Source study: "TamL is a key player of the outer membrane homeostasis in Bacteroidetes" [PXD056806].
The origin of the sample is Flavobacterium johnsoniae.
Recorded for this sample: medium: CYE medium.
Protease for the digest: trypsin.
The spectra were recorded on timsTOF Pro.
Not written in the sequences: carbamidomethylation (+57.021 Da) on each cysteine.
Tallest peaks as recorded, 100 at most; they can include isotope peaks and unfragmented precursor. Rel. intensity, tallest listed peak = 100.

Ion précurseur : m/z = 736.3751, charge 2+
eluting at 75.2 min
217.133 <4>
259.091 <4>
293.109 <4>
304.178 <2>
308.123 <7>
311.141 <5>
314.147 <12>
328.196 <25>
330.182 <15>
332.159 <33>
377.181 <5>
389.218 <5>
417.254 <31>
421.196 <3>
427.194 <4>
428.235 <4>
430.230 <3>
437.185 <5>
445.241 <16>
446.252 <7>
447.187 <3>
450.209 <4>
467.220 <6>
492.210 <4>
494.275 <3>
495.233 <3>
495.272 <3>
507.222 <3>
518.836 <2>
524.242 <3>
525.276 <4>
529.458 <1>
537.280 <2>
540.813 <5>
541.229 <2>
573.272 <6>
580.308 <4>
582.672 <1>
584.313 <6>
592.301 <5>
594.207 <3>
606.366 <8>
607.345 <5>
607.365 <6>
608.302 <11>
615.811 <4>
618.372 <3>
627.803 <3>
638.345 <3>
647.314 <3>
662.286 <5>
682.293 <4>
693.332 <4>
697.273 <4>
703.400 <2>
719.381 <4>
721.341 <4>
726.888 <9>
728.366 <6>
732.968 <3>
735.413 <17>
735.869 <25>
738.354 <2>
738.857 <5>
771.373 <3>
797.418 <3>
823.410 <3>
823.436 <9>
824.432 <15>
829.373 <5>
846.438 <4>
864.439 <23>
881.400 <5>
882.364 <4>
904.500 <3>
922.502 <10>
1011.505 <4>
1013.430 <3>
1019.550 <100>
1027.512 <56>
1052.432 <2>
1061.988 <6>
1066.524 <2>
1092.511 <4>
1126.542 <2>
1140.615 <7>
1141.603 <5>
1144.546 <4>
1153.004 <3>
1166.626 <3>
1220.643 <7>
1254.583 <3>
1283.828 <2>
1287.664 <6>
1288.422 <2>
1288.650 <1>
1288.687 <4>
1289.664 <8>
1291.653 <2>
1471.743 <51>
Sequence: SPFIYEEFLQAK
Estimated probability: 99%
Mods: none; Theoretical neutral mass: 1470.7395 Da; Mass error: -2.6 ppm; Share of listed intensity explained: 34%; Bond coverage: 7 of 11; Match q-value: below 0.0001; Protein: TonB-dependent receptor (Fjoh_0545, A5FMJ2); Position in protein: 673-684; Species: Flavobacterium johnsoniae; Observed mass: 1470.736 Da; Order not shown by the fragments: S1-P2, F8-L9, A11-K12
Explained peaks:
y5 606.366
y7 864.439
y8 1027.512
y9 1140.615
y10 1287.664
b3 332.159
b4 445.241
b5 608.302
b9 1126.542
b10 1254.583
y3-H2O 328.196
y7-H2O 846.438
b3-H2O 314.147
a5 580.308
parent 1471.743
FLQ internal 389.218